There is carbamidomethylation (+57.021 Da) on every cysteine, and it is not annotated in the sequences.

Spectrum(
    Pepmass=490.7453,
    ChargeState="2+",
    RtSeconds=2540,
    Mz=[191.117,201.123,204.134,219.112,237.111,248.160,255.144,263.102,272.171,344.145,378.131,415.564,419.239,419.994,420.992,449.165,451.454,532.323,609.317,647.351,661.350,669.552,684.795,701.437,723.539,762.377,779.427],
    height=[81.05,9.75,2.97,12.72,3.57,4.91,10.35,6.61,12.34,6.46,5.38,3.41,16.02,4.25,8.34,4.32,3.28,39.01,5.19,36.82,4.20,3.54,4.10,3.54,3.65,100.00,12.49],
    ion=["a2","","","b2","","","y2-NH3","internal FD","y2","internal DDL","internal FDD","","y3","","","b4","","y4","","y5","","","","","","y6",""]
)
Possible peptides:
* AFDDLFPR (very high, 99%)
Formula: C46H65N11O13
Monoisotopic mass: 979.4763 Da
Error: -0.3 ppm
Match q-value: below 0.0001
Protein match: Uncharacterized protein (CTHT_0070440, G0SHL3)
Protein positions: 329-336
Protein's organism: Chaetomium thermophilum
Residues whose order the peaks leave open: A1-F2, P7-R8

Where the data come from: Sample origin: Thermochaetoides thermophila. Mitochondrial complex I was purified from the thermophilic fungus Chaetomium thermophilum for a cryo-EM structure study. A single proteomic run checks the protein composition of the purified complex. Conditions of this sample: material: purified mitochondrial complex I. Protease for the digest: trypsin. Precursors were fragmented using HCD; instrument: Orbitrap Fusion Lumos.